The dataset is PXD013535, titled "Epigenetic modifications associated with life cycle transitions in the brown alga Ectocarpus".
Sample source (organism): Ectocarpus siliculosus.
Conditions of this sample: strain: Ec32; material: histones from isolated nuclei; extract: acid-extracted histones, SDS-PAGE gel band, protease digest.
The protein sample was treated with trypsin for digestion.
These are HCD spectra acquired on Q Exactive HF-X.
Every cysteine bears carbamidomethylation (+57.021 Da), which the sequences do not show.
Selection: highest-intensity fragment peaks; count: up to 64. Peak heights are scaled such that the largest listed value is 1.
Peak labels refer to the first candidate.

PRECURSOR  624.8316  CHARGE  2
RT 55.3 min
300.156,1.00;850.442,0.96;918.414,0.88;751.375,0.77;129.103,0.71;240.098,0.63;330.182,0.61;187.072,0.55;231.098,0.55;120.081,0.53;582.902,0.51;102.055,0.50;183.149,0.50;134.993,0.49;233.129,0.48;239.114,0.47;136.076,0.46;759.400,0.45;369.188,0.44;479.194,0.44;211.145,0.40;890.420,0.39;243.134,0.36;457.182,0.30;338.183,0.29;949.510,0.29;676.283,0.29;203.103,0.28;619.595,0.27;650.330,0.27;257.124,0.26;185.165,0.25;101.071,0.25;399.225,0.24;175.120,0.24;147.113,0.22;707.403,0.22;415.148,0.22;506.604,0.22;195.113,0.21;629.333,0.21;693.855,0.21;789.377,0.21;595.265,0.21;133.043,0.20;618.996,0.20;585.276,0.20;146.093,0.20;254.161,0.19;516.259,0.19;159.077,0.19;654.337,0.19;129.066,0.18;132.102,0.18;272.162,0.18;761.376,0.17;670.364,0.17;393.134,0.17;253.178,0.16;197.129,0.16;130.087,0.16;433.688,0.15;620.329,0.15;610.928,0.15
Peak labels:
| m/z | ion |
|---|---|
| 175.120 | y1 +R |
| 650.330 | y5 |
| 751.375 | y6 +T |
| 850.442 | y7 +V |
| 949.510 | y8 +V |
| 187.072 | b2 +GE |
| 300.156 | b3 +L |
| 399.225 | b4 +V |
| 159.077 | a2 |
| 272.162 | a3 |
| 101.071 | Imm-Q |
| 102.055 | Imm-E |
| 120.081 | Imm-F |
Candidate sequences:
* GELVVTAQEFR	very high, 99%
PTMs: none; Calculated monoisotopic mass: 1247.6510 Da; Share of listed intensity explained: 27%; Bonds covered: 6 of 10; From protein: Prokaryotic-type class I peptide chain release factors domain-containing protein (Esi_0010_0112, D8LC14); Protein positions: 176-186; Protein's organism: Ectocarpus siliculosus